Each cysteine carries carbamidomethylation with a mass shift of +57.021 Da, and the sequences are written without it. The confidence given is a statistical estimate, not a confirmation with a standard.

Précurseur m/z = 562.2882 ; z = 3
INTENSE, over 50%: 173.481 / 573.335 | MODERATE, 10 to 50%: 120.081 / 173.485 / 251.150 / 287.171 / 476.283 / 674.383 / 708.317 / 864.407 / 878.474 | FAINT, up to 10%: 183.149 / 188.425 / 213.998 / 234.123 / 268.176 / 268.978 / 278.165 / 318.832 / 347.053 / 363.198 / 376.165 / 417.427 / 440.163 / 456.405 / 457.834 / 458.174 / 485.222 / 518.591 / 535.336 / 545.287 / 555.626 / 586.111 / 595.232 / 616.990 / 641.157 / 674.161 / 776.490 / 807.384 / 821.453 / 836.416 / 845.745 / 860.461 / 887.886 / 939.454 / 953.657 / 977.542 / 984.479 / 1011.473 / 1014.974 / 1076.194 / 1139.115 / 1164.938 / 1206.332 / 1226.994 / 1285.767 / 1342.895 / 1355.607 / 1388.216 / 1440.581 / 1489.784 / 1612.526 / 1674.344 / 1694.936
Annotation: {"immonium F": 120.08, "b2": 251.15, "y5-H2O++": 278.17, "y5++": 287.17, "y3": 363.20, "int. FFM(+31.99)": 458.17, "y4": 476.28, "b4": 545.29, "y5": 573.34, "int. HFFM(+31.99)": 595.23, "y6": 674.38, "b5": 708.32, "b6": 807.38, "y7": 821.45, "a7": 836.42, "y8-H2O": 860.46, "b7": 864.41, "y8": 878.47, "y9": 977.54, "b8": 1011.47}
Potential peptides: {"LHFFM(+31.99)VGFTPLTSR": "90%"}
PTMs: dioxidation on M5
Formula: C79H117N19O20S
Monoisotopic mass: 1683.8443 Da
Precursor error: -0.9 ppm
Intensity explained: 44%
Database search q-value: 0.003
From protein: Tubulin beta-1/beta-2 chain (TUBB1, P04690)
Position in protein: 263-276
Organism: Chlamydomonas reinhardtii
Order taken from the database: L1-H2, T12-R14

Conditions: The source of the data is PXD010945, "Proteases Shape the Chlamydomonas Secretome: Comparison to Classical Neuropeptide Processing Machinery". The sample was sourced from Chlamydomonas reinhardtii. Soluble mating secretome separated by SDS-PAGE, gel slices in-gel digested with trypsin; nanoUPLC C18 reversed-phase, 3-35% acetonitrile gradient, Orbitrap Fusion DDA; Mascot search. Recorded for this sample: material: soluble secretome of mating gametes; extract: SDS-PAGE gel slice, tryptic digest. Proteins were subjected to digestion with trypsin. The instrument in this experiment was Orbitrap Fusion; ions were fragmented by HCD.